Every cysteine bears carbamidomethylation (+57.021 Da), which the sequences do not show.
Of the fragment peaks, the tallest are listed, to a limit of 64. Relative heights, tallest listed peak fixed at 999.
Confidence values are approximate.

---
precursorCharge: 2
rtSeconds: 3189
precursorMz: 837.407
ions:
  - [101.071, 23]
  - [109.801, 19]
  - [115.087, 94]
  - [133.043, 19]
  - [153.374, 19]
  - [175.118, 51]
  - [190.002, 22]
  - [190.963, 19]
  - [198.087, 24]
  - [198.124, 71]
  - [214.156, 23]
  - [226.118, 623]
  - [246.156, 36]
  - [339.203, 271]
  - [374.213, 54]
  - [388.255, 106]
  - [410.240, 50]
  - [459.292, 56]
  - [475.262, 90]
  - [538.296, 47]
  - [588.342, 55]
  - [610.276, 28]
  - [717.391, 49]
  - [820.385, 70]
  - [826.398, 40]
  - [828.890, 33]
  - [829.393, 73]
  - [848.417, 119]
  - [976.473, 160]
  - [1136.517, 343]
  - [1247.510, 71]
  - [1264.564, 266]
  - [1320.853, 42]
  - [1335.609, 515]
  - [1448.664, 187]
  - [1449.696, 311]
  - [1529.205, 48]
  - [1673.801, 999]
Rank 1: PQLAQCQMELTQAR (99%)
Elemental formula: C68H116N22O23S2
Monoisotopic mass: 1672.8025 Da
Intensity explained: 76%
Cleavages seen: 12 of 13
Assigned peaks: 175.12 y1, 246.16 y2, 374.21 y3, 475.26 y4, 588.34 y5, 717.39 y6, 848.42 y7, 976.47 y8, 1136.52 y9, 1264.56 y10, 1335.61 y11, 226.12 b2, 339.20 b3, 410.24 b4, 538.30 b5, 826.40 b7, 198.12 a2, 828.89 precursor-NH3^2, 1673.80 precursor, 101.07 imm. Q, 133.04 imm. C(cam)

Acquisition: Species of origin: Drosophila melanogaster. Recorded for this sample: strain: w1118; material: sperm from seminal vesicles; time: 7 days old; medium: cornmeal medium. enzyme=trypsin. The spectra were recorded on Q Exactive.